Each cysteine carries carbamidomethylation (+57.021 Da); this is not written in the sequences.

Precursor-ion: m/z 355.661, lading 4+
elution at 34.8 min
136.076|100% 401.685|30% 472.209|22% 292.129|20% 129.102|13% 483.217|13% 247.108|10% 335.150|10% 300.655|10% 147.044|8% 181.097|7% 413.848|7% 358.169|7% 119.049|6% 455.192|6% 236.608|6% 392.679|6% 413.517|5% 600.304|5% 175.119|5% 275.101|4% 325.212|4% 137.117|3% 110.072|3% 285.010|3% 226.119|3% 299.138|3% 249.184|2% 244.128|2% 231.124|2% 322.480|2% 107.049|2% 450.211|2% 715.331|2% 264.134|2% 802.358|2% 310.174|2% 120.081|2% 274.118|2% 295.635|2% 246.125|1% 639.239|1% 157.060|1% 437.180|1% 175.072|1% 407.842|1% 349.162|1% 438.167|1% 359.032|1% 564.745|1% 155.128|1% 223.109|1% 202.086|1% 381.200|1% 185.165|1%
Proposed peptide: YQYYSN(deam)KHCR (near certain)
Calculated monoisotopic mass: 1418.6037 Da
Explained intensity: 72%
Species: Homo sapiens
Neutral mass: 1418.615 Da
Order not fixed by the main ion series: Y1-Q2
Interpreted peaks: immonium H (110.072) | immonium Y (136.076) | y1 (175.119) | y3++ (236.608) | int N(deam)K (244.128) | a2 (264.134) | b2-H2O (274.118) | b2-NH3 (275.101) | b2 (292.129) | y4++ (300.655) | y7+++ (322.480) | y2 (335.150) | y5++ (358.169) | y6-H2O++ (392.679) | y6++ (401.685) | b3-H2O (437.180) | b3-NH3 (438.167) | b3 (455.192) | y3 (472.209) | y7++ (483.217) | y8++ (564.745) | y4 (600.304) | y5 (715.331) | y6 (802.358)

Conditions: The biological source of the sample is Homo sapiens. The sample: material: prostate tissue, FFPE radical prostatectomy; extract: whole cell protein extract, FASP digest; method: super-SILAC spike-in, SAX fractionation, Q Exactive. The protein sample was treated with trypsin for digestion. Dissociation method: HCD.